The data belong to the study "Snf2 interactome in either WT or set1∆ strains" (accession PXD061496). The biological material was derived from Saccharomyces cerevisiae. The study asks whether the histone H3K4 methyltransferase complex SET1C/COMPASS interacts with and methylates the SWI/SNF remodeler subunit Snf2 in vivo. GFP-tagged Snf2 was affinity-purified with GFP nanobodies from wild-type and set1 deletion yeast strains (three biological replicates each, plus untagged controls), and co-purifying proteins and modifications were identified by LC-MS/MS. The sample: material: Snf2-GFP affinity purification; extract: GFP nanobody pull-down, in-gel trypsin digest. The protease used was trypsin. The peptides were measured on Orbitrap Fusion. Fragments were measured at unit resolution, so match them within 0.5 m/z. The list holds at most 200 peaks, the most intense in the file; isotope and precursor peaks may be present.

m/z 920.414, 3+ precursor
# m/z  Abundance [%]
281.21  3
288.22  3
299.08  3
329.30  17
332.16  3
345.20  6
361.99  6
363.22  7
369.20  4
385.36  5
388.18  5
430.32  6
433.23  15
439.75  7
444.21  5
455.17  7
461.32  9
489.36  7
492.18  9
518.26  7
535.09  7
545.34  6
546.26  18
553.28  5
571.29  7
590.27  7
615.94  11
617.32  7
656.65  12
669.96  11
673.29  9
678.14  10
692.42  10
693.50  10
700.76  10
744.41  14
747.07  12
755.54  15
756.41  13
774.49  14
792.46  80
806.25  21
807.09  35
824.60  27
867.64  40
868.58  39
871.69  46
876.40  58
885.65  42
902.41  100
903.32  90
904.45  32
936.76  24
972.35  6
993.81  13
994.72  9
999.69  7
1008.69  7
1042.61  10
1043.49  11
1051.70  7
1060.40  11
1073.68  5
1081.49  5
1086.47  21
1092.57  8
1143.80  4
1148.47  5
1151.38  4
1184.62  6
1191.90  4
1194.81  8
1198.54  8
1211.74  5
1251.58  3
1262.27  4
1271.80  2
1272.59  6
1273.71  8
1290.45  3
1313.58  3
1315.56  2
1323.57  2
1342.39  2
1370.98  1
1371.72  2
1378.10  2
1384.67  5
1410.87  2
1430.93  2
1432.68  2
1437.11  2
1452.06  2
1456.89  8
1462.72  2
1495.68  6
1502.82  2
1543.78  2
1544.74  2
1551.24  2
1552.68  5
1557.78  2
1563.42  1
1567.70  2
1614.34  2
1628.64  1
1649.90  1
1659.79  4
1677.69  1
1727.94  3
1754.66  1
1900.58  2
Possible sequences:
1. EDKSEAIDGN[Deamidated]GEIKGENIDADNDGPR (prob. 0.90)
Mods: deamidation on N10; Chemical formula: C110H175N33O50; Calculated mass: 2758.2166 Da; Bonds covered: 13 of 25; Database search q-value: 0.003; Source protein: Transcription regulatory protein SNF2 (SNF2, P22082); Protein positions: 1392-1417; Taxon: Saccharomyces cerevisiae; Precursor neutral mass: 2758.220 Da; Order taken from the database: D2-I7, G9-N10, G11-K14, D21-N22, G24-R26
Annotation:
mz,ion
329.30,y3
345.20,a3
430.32,y8 2+
444.21,y4
571.29,b5-H2O
673.29,y6
700.76,y13 2+ or y20 3+
744.41,y7 or b14 2+
755.54,b7-H2O
885.65,b17-H2O 2+
936.76,y18 2+
972.35,y9
993.81,y19 2+
1008.69,b19 2+
1043.49,b10-NH3
1060.40,b10
1086.47,y10
1198.54,y11-NH3
1272.59,y12
1315.56,y25 2+
1544.74,b15